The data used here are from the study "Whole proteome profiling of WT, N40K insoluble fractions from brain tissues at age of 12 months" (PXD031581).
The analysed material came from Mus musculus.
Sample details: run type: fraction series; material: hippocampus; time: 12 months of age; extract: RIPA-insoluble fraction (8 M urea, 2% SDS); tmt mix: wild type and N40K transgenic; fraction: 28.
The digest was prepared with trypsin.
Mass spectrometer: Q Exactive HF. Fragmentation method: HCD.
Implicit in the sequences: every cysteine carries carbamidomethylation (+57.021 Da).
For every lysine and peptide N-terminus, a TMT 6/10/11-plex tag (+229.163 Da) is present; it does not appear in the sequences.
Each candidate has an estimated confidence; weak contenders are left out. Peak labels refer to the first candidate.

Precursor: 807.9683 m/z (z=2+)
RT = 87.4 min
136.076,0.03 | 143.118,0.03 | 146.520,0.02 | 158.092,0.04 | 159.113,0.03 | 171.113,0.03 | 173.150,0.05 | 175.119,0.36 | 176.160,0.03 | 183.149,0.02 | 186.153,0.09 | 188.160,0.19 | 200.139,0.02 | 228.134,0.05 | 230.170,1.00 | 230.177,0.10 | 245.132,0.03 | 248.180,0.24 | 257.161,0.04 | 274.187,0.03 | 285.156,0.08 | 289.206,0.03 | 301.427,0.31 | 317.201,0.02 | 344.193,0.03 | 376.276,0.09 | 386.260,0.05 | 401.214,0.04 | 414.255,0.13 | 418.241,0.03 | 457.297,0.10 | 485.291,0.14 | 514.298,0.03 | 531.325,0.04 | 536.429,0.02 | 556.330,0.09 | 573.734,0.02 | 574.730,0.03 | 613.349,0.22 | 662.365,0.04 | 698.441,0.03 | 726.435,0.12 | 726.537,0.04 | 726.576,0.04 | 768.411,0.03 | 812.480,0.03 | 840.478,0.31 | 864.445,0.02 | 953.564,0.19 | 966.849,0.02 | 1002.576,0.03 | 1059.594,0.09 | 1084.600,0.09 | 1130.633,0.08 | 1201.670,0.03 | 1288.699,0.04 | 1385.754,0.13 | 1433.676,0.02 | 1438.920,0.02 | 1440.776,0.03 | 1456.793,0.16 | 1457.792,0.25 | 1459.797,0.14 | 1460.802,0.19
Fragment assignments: {"158.092": "y1-NH3", "175.119": "y1", "230.170": "whole tag", "257.161": "y2-NH3", "274.187": "y2", "285.156": "internal GIN", "344.193": "y3-NH3", "386.260": "a2", "401.214": "y4-NH3", "414.255": "b2", "418.241": "y4", "457.297": "a3", "485.291": "b3", "514.298": "y5-NH3", "531.325": "y5", "556.330": "b4", "613.349": "b5", "662.365": "y6", "698.441": "a6", "726.435": "b6", "812.480": "a7", "840.478": "b7", "953.564": "b8", "1002.576": "y9", "1059.594": "y10", "1084.600": "b9", "1130.633": "y11", "1201.670": "y12", "1288.699": "y13"}
Plausible peptides:
  PSAAGINLMIGSVR [99%]
Share of listed intensity explained: 58%; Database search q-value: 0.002; Protein match: ATP-dependent RNA helicase A (Dhx9, O70133); Residues: 1142-1155; Observed mass: 1613.922 Da